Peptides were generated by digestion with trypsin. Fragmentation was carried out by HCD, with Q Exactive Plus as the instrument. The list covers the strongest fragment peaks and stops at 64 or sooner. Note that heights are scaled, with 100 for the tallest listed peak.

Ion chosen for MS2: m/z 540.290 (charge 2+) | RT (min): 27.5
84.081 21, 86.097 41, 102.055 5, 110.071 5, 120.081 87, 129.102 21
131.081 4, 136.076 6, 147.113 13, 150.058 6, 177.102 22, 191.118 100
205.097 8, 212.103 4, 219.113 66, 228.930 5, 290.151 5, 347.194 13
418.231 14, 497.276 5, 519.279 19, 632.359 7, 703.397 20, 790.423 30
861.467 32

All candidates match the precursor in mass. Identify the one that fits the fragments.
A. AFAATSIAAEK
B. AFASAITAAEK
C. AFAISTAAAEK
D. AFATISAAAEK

B fits best.

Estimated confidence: secure
Peaks accounted for:
| m/z | ion |
|---|---|
| 84.08 | K-NH3 immonium |
| 86.10 | L/I immonium |
| 102.06 | E immonium |
| 120.08 | F immonium |
| 129.10 | y1-H2O |
| 147.11 | y1 |
| 191.12 | a2 |
| 219.11 | b2 |
| 290.15 | b3 |
| 347.19 | y3 |
| 418.23 | y4 |
| 519.28 | y5 |
| 632.36 | y6 |
| 703.40 | y7 |
| 790.42 | y8 |
| 861.47 | y9 |